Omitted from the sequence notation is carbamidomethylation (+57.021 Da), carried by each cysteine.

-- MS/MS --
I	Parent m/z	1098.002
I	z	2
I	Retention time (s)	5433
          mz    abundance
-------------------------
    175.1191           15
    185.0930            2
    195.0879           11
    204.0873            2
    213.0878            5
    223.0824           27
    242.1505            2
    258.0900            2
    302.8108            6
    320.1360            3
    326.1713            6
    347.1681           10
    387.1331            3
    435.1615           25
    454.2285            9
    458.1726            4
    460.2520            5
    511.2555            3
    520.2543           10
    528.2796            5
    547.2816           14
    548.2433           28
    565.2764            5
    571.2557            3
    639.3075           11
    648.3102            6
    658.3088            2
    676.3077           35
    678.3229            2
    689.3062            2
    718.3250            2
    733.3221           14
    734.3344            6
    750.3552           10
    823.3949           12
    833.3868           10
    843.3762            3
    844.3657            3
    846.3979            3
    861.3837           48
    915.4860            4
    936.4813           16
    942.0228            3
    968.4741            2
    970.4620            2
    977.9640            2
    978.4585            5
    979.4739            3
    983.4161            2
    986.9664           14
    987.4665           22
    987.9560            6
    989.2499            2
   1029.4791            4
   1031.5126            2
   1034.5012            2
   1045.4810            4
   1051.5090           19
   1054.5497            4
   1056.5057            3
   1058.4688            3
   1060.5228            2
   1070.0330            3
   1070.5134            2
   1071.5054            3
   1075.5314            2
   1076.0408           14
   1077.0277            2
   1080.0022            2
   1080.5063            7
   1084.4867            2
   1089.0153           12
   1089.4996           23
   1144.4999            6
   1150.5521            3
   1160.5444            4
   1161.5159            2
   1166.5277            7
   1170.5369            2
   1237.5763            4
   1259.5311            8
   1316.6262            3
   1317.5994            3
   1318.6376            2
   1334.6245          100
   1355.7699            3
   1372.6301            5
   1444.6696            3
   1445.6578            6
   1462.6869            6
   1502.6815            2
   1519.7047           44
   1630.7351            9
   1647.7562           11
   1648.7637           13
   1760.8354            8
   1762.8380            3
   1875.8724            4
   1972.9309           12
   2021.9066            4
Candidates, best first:
1. (fo)-GHPDLQGQPADDIFESIGDR, good
Chemical formula: C93H139N27O35; Matched intensity: 81%; Backbone bonds with an ion: 17 of 19; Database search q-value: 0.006; Species: Mus musculus
Interpreted peaks: y1 175.1191; int(PD-CO) 185.0930; a2 195.0879; int(PD) 213.0878; b2 223.0824; int(LQ) 242.1505; b3 320.1360; int(PDL) 326.1713; y3 347.1681; b4 435.1615; int(PDLQ) 454.2285; y4 460.2520; int(PDLQG) 511.2555; a5 520.2543; y5 547.2816; b5 548.2433; int(PDLQGQ) 639.3075; a6 648.3102; y6-H2O 658.3088; b6 676.3077; b7 733.3221; y7 823.3949; a8 833.3868; b8-H2O 843.3762; b8-NH3 844.3657; b8 861.3837; y8 936.4813; y18-H2O++ 977.9640; y18-NH3++ 978.4585; y18++ 986.9664; y18++ M+1 987.4665; b10 1029.4791; y9 1051.5090; precursor-H2O++ 1089.0153; precursor-NH3++ 1089.4996; b11 1144.4999; y10 1166.5277; y11 1237.5763; b12 1259.5311; y12-H2O 1316.6262; y12-NH3 1317.5994; y12 1334.6245; b13 1372.6301; y13-H2O 1444.6696; y13-NH3 1445.6578; y13 1462.6869; b14-NH3 1502.6815; b14 1519.7047; b15-H2O 1630.7351; y15 1647.7562; y15 M+1 1648.7637; y16 1760.8354; y17 1875.8724; y18 1972.9309

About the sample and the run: The sample under study is from Mus musculus. Recorded for this sample: strain: C57BL/6; material: jejunum enterocytes. For digestion, trypsin was used. Fragmentation technique: HCD.